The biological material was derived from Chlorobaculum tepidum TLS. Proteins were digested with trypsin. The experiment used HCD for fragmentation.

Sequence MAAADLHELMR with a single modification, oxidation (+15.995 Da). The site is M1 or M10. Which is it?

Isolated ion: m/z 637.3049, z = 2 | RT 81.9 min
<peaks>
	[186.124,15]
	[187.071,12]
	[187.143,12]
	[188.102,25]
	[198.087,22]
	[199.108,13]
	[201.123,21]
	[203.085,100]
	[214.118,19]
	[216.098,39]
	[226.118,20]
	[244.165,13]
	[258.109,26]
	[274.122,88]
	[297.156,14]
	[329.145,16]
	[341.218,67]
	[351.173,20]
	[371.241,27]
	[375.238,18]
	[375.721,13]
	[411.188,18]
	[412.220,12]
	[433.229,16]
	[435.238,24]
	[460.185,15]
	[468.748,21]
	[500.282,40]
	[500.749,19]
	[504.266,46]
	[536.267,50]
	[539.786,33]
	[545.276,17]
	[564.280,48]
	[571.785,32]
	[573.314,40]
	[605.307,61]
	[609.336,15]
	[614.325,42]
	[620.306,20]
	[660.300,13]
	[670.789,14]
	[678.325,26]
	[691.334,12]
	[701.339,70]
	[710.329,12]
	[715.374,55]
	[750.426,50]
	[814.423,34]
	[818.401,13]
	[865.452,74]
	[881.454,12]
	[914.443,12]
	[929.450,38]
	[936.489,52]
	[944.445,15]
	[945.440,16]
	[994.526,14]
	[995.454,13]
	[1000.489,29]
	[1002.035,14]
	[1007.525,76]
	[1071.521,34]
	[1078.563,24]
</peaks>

Ion evidence (b2 at 203.085, b3 at 274.122 and y5 at 701.339) fits M10, not M1. The modified residue is M10: MAAADLHELM(+15.99)R.

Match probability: 0.99
Fragment ions:
| m/z | ion |
|---|---|
| 203.085 | b2 |
| 214.118 | int AAA |
| 258.109 | int AAD |
| 274.122 | b3 |
| 329.145 | int AAAD |
| 351.173 | y5²⁺ |
| 371.241 | y3-CH4SO |
| 411.188 | b8-H2O²⁺ |
| 435.238 | y3 |
| 460.185 | b5 |
| 468.748 | y8-CH4SO²⁺ |
| 500.282 | y4-CH4SO |
| 500.749 | y8²⁺ |
| 504.266 | y9-CH4SO²⁺ |
| 536.267 | y9²⁺ |
| 539.786 | y10-CH4SO²⁺ |
| 564.280 | y4 |
| 571.785 | y10²⁺ |
| 605.307 | precursor-CH4SO²⁺ |
| 701.339 | y5 |
| 710.329 | b7 |
| 750.426 | y6-CH4SO |
| 814.423 | y6 |
| 865.452 | y7-CH4SO |
| 929.450 | y7 |
| 936.489 | y8-CH4SO |
| 1000.489 | y8 |
| 1007.525 | y9-CH4SO |
| 1071.521 | y9 |
| 1078.563 | y10-CH4SO |